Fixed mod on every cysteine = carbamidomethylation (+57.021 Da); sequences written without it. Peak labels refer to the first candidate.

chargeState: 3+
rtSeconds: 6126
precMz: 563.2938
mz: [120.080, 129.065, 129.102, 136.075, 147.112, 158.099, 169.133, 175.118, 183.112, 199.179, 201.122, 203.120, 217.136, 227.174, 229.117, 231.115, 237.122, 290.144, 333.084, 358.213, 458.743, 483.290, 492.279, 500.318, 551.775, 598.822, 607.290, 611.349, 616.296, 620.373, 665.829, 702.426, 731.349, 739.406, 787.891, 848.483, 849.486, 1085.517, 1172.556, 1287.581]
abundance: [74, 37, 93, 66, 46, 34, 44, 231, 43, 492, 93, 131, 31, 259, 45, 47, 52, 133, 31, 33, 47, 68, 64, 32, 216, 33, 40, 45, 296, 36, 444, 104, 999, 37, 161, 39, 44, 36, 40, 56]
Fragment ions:
mz,ion
175.118,y1
199.179,a2
201.122,internal VE-CO
203.120,internal MV-CO
227.174,b2
229.117,internal VE
231.115,internal MV
290.144,y2
358.213,b3
458.743,y7^2+
551.775,y9^2+
607.290,y10-H2O^2+
616.296,y10^2+
665.829,y11^2+
731.349,y12^2+
787.891,y13^2+
1085.517,y9-NH3
Proposed sequence: LLMVEGELERVEDR
How sure: confident
Other candidates: -
Precursor mass error: -0.9 ppm
From protein: Tropomyosin alpha-3 chain-like (LOC115581997, A0A671UX99)
Precursor neutral mass: 1686.860 Da
Further peaks fit a co-eluting peptide: KPVSAQQLLDCGVLDKPTFK, charge 4, m/z 561.81; its peaks: y1 147.112, b5 483.290, y4 492.279, b6 611.349, y5 620.373, b7 739.406, y7 848.483

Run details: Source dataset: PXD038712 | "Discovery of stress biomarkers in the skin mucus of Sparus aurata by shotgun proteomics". In terms of species, the sample is from Sparus aurata. The sample: material: skin mucus; treatment: hypoxia. Digestion of the proteins employed trypsin. Spectrometer: Q Exactive.